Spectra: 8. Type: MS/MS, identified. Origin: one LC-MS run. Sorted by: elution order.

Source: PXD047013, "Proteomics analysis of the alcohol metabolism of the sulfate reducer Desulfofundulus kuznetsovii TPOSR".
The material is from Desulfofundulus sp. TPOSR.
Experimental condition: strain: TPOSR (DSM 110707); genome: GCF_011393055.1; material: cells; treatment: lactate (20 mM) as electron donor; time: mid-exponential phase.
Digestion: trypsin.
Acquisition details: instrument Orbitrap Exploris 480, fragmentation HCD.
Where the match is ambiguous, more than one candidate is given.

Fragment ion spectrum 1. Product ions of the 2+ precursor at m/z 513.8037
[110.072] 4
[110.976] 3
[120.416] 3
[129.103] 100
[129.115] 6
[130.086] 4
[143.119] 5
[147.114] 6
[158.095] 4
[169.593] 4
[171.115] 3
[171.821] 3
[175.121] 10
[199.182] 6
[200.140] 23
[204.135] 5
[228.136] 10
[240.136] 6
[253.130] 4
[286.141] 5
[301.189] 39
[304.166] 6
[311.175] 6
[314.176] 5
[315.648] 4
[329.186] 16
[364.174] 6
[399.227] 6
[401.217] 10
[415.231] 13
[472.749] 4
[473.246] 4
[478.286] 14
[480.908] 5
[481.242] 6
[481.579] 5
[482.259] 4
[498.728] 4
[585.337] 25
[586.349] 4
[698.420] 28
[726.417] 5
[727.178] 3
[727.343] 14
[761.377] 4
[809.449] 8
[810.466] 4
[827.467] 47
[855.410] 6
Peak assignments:
ion	m/z
y1	147.114
y2	204.135
y3	301.189
y4	415.231
y6	585.337
y7	698.420
y8	827.467
y9^2	478.286
b2	200.140
b3	329.186
b7	726.417
y1-H2O	129.103
y1-NH3	130.086
y8-H2O	809.449
b3-H2O	311.175
int AV-CO	143.119
int AV	171.115
Peptide candidates:
1. AKELAVNPGK - 99%
Mass error: +5.7 ppm

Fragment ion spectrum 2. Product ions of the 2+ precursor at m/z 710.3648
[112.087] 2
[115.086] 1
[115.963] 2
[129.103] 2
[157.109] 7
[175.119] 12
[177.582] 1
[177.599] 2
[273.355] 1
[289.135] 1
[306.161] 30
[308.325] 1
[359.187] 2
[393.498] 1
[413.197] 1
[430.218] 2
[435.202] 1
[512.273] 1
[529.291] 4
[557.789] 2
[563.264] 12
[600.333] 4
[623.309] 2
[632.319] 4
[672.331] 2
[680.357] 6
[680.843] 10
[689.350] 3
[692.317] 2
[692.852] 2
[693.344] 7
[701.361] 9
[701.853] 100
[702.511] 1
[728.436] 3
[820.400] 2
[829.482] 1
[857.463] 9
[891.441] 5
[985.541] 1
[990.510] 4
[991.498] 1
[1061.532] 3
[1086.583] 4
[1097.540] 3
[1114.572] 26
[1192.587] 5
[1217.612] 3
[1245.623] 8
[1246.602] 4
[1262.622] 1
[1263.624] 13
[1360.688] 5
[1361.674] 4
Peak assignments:
ion	m/z
y1	175.119
y2	306.161
y3	435.202
y4	563.264
y6	820.400
y7	891.441
y8	990.510
y9	1061.532
y10	1192.587
y11	1263.624
y11^2	632.319
b3	359.187
b4	430.218
b5	529.291
b6	600.333
b7	728.436
b8	857.463
b9	985.541
b10	1114.572
b10^2	557.789
b11	1245.623
b11^2	623.309
y1-H2O	157.109
y2-NH3	289.135
y11-NH3	1246.602
b4-NH3	413.197
b5-NH3	512.273
b10-NH3	1097.540
a10	1086.583
a11	1217.612
p-H2O^2	701.361
p-NH3^2	701.853
immonium R-NH3	112.087
Peptide candidates:
1. RAMAVAKEQEMR - 99%
Mass error: +2.0 ppm

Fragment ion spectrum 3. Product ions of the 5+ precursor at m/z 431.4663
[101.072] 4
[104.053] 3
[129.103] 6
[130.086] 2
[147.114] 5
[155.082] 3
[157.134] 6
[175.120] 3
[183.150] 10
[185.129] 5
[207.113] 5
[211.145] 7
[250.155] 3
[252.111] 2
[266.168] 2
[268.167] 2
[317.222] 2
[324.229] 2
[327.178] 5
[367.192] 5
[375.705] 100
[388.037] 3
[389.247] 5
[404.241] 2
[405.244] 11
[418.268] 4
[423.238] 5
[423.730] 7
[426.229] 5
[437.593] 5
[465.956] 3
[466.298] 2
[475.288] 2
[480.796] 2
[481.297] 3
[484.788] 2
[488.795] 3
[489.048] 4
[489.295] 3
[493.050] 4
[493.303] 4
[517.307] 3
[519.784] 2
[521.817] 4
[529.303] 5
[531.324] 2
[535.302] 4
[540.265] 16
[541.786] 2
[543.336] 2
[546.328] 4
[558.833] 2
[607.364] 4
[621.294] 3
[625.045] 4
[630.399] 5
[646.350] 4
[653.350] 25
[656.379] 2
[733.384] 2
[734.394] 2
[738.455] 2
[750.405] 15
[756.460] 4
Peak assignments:
ion	m/z
y1	147.114
y3	317.222
y4	418.268
y5	546.328
y7	756.460
b2	185.129
y1-H2O	129.103
y1-NH3	130.086
y5-NH3	529.303
y7-H2O	738.455
a2	157.134
immonium Q	101.072
Peptide candidates:
1. IAPGVITRKPVHQPLQTGLK - 90%
Mass error: +4.9 ppm

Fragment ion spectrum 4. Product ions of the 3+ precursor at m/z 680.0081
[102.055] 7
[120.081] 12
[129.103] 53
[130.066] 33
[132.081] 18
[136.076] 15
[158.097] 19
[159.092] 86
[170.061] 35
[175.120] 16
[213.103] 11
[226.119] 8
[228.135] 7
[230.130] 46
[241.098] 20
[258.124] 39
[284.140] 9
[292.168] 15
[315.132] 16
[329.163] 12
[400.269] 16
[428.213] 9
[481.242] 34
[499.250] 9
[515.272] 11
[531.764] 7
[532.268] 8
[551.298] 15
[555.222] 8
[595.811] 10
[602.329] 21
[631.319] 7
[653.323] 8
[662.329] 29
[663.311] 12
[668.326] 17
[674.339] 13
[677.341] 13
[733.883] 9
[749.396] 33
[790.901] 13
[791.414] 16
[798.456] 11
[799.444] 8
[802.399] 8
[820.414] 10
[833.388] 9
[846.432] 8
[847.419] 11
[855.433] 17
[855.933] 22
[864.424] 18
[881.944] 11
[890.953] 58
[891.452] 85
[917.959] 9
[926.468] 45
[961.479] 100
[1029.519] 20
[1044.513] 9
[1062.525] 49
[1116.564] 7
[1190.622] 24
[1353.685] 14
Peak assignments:
ion	m/z
y3	400.269
y5	602.329
y6	749.396
y7	864.424
y8	961.479
y8^2	481.242
y9	1062.525
y9^2	531.764
y10	1190.622
y10^2	595.811
y11	1353.685
y11^2	677.341
y12^2	733.883
y14^2	855.433
y15^2	890.953
y16^2	926.468
b2	258.124
b3	329.163
y1-H2O	129.103
y9-H2O	1044.513
y14-H2O^2	846.432
y15-H2O^2	881.944
y16-NH3^2	917.959
b5-NH3	555.222
a2	230.130
p-NH3^3	674.339
int NL	228.135
int YK	292.168
int AEN	315.132
int AENL	428.213
immonium E	102.055
immonium F	120.081
immonium Y	136.076
immonium W	159.092
y9^2 isotope	532.268
y14^2 isotope	855.933
y15^2 isotope	891.452
Peptide candidates:
1. WAAENLYKTPDFSDRPK - 99%
Mass error: +3.4 ppm

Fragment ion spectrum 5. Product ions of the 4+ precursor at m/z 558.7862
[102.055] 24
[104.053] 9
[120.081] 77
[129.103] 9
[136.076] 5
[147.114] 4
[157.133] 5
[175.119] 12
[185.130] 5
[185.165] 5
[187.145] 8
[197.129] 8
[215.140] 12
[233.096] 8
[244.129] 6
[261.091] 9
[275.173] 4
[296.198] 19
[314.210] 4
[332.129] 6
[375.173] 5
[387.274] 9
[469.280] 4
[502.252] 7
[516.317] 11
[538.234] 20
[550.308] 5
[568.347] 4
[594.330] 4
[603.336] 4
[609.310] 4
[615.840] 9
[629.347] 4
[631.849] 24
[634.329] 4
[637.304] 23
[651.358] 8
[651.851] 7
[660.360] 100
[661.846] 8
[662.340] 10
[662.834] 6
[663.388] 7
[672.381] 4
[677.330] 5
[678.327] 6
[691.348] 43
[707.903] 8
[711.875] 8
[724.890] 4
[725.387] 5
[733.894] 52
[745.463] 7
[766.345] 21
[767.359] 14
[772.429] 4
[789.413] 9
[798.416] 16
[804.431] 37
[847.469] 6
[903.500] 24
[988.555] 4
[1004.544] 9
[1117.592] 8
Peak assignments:
ion	m/z
y1	175.119
y3	387.274
y4	516.317
y5	663.388
y7	847.469
y10^2	603.336
y11^2	631.849
y12^2	660.360
y13^2	733.894
y14^2	798.416
b2	244.129
b3	375.173
b4	538.234
b5	637.304
b6	766.345
y10-H2O^2	594.330
y12-H2O^2	651.358
y12-NH3^2	651.851
y13-H2O^2	724.890
y13-NH3^2	725.387
y14-H2O^2	789.413
a5	609.310
immonium E	102.055
immonium M	104.053
immonium F	120.081
immonium Y	136.076
Peptide candidates:
1. KDMYVEFGGTRTPSFELVR - 99%
Mass error: +5.0 ppm

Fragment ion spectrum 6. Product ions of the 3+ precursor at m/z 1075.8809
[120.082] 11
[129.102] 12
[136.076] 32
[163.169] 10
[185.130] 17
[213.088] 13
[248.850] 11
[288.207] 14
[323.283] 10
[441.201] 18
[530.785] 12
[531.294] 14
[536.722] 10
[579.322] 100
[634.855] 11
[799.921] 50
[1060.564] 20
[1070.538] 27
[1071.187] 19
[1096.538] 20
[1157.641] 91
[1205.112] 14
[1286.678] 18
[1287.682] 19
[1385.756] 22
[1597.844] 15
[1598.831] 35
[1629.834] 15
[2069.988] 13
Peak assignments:
ion	m/z
y2	288.207
y9	1060.564
y9^2	530.785
y10	1157.641
y10^2	579.322
y11	1286.678
y12	1385.756
y14	1597.844
b2	185.130
b10	1096.538
int PD	213.088
int PDVE	441.201
immonium F	120.082
immonium Y	136.076
y11 isotope	1287.682
Peptide candidates:
1. ALYGADKVYDFTLGNPDVEPPAAFKEELR - 90%
Mass error: +5.5 ppm

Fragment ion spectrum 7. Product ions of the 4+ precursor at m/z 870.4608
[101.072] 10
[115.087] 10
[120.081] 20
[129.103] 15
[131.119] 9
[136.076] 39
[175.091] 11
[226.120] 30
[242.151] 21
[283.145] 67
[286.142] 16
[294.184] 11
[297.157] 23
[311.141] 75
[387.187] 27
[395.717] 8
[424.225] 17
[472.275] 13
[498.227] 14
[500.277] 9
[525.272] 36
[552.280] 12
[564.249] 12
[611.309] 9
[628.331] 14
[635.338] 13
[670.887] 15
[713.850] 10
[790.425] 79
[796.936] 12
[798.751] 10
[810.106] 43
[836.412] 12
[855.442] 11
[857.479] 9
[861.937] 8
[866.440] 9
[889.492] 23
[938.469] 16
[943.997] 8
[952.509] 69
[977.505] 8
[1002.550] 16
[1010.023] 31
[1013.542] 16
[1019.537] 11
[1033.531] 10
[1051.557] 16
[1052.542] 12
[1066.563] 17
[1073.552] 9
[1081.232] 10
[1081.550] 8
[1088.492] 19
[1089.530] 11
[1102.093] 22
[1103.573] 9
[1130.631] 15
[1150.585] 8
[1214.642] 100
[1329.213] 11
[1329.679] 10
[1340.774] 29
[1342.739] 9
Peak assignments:
ion	m/z
y2	294.184
y6	790.425
y6^2	395.717
y7	889.492
y9	1130.631
y11	1340.774
y11^2	670.887
y13^2	796.936
y16^2	952.509
y16^3	635.338
y17^2	1010.023
y18^2	1066.563
y19^2	1102.093
y21^2	1214.642
y21^3	810.106
b2	311.141
b3	424.225
b4	552.280
b8	938.469
b9	1051.557
b27^3	1019.537
y1-H2O	129.103
y16-NH3^2	943.997
b9-H2O	1033.531
b12-H2O	1329.679
a2	283.145
int PQ	226.120
int LQ	242.151
int GLD	286.142
int PQA	297.157
int TGLD	387.187
int PQAID	525.272
immonium Q	101.072
immonium F	120.081
immonium Y	136.076
Peptide candidates:
1. YFLQTGLDIPQAIDPVDHDPIQIVPNREFK - 99%
Mass error: +6.0 ppm

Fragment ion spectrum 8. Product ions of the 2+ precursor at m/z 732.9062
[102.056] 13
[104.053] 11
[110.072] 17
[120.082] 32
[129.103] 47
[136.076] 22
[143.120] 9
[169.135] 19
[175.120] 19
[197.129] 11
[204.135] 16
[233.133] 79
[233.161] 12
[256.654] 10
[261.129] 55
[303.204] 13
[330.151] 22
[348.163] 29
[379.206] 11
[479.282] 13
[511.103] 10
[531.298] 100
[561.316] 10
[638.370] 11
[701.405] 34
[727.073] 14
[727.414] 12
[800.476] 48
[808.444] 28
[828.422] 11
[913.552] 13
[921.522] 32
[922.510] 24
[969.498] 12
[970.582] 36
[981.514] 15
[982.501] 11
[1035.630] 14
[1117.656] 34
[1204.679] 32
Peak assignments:
ion	m/z
y2	204.135
y3	303.204
y5	531.298
y7	701.405
y8	800.476
y9	913.552
y10	970.582
y11	1117.656
y12	1204.679
b2	261.129
b3	348.163
y1-H2O	129.103
b2-CH4SO	197.129
b3-H2O	330.151
a2	233.133
immonium M	104.053
immonium F	120.082
Peptide candidates:
1. M(ox)LSFGIVGLPMVGK - 99%
Mass error: +6.7 ppm